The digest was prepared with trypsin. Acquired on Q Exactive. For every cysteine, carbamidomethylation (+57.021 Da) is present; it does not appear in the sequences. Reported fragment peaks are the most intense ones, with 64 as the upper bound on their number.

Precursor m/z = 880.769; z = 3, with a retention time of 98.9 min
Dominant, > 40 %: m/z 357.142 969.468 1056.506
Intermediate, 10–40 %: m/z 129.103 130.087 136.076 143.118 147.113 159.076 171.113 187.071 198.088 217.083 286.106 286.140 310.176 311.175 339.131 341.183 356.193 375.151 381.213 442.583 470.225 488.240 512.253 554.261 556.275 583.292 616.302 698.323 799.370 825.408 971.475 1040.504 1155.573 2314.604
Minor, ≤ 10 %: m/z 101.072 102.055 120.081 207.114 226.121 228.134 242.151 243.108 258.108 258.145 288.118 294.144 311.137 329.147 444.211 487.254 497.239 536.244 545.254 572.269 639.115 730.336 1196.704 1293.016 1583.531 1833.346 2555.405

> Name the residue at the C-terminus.
It is lysine (K).

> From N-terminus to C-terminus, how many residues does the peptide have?
Length: 26 residues.

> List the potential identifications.
#1 ESSAIQNLQSAVADAVSGLTDAMAYK, probability 99%

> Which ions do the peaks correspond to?
147.11 y1, 310.18 y2, 381.21 y3, 512.25 y4, 583.29 y5, 698.32 y6, 799.37 y7, 969.47 y9, 1056.51 y10, 1155.57 y11, 217.08 b2, 375.15 b4, 488.24 b5, 616.30 b6, 730.34 b7, 971.48 b9, 129.10 y1-H2O, 130.09 y1-NH3, 286.11 b3-H2O, 357.14 b4-H2O, 470.23 b5-H2O, 825.41 b8-H2O, 1040.50 b10-H2O, 102.06 a1, 143.12 internal-AV-CO, 159.08 internal-SA, 171.11 internal-AV, 187.07 internal-AD, 228.13 internal-NL, 242.15 internal-IQ, 243.11 internal-QN, 258.11 internal-ADA, 258.15 internal-SAV, 286.14 internal-VAD, 288.12 internal-TDA, 356.19 internal-IQN, 101.07 imm. Q, 136.08 imm. Y